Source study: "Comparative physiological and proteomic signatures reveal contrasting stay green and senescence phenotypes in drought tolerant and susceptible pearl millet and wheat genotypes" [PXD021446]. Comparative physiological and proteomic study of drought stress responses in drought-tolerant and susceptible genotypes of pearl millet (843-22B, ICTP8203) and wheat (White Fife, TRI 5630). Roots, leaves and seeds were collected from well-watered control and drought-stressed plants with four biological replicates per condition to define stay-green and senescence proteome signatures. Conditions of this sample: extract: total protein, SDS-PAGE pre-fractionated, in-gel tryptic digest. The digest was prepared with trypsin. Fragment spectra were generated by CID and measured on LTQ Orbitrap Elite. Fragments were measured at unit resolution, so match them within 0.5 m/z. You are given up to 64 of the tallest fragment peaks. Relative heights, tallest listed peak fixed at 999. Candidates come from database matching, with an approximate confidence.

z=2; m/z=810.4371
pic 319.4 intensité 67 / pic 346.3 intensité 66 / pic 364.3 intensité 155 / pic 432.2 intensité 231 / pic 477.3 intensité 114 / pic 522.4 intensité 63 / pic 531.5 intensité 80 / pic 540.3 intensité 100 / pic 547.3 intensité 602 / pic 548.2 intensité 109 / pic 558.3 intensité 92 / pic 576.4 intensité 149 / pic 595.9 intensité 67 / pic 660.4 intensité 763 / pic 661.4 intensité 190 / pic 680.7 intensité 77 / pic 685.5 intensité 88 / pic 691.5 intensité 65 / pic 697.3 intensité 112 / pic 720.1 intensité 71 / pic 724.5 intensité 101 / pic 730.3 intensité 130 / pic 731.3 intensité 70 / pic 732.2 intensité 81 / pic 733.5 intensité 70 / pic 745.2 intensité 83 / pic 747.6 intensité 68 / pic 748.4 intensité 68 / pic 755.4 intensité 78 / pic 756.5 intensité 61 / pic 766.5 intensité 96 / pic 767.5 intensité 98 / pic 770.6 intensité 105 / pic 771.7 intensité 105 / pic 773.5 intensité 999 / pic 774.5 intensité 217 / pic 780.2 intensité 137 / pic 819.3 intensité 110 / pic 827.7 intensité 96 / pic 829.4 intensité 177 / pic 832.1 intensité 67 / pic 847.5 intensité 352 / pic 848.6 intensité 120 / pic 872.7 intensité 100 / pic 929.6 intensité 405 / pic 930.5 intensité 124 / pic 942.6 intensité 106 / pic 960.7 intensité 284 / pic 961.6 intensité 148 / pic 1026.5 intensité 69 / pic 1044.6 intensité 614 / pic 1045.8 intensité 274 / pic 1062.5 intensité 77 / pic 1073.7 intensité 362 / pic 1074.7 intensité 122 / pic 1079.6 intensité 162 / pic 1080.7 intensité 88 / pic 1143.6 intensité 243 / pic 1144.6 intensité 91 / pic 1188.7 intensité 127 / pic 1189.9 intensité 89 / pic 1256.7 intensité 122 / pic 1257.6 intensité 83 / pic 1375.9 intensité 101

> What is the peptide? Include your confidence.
{"SYILVDGVLIDGEAR": "99%"}

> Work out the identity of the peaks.
773.5 = y7, 660.4 = y6, 1044.6 = y10, 547.3 = y5, 929.6 = y9, 1073.7 = b10, 847.5 = b8, 960.7 = b9, 1045.8 = y10+i, 1143.6 = y11, 432.2 = y4, 774.5 = y7+i, 661.4 = y6+i, 829.4 = b8-H2O, 364.3 = b3, 576.4 = b5, 961.6 = b9+i, 1188.7 = b11, 930.5 = y9+i, 1074.7 = b10+i, 1256.7 = y12, 848.6 = b8+i, 477.3 = b4, 548.2 = y5+i, 942.6 = b9-H2O, 872.7 = y8, 558.3 = b5-H2O, 1144.6 = y11+i, 1189.9 = b11+i, 685.5 = y13^2, 1257.6 = y12+i, 755.4 = y7-H2O, 1026.5 = y10-H2O, 748.4 = b7, 346.3 = b3-H2O, 691.5 = b6